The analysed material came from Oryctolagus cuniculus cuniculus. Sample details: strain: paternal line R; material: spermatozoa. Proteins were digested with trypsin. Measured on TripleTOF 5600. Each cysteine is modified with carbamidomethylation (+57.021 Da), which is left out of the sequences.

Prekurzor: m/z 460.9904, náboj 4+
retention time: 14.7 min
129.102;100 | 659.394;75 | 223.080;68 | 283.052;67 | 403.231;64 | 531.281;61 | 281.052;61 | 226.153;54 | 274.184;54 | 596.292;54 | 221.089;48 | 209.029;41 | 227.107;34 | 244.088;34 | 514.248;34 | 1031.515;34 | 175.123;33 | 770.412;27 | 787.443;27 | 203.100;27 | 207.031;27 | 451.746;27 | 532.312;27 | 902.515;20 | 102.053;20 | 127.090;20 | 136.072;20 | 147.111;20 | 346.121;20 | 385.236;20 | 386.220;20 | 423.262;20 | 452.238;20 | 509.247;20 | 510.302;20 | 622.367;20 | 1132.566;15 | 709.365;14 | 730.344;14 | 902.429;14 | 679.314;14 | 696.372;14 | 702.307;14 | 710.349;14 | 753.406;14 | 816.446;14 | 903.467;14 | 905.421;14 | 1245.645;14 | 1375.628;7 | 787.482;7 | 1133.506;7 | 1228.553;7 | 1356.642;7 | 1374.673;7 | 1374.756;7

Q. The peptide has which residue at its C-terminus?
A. Arginine, written R.

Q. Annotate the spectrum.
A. 274.184 y2 +VR; 403.231 y3 +E; 531.281 y4 +Q; 659.394 y5 +K; 787.443 y6 +Q; 451.746 y7++ +D; 1031.515 y8 +E; 1132.566 y9 +T; 1245.645 y10 +L; 1374.673 y11 +E; 596.292 b6; 770.412 y6-NH3

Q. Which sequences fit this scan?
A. SGPKPELTEDQKQEVR
Match confidence: 0.99

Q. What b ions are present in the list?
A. b6.

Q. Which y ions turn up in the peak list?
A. y2, y3, y4, y5, y6, y7, y8, y9, y10 and y11.

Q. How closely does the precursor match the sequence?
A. Theoretical m/z 460.9904; mass error -0.1 ppm.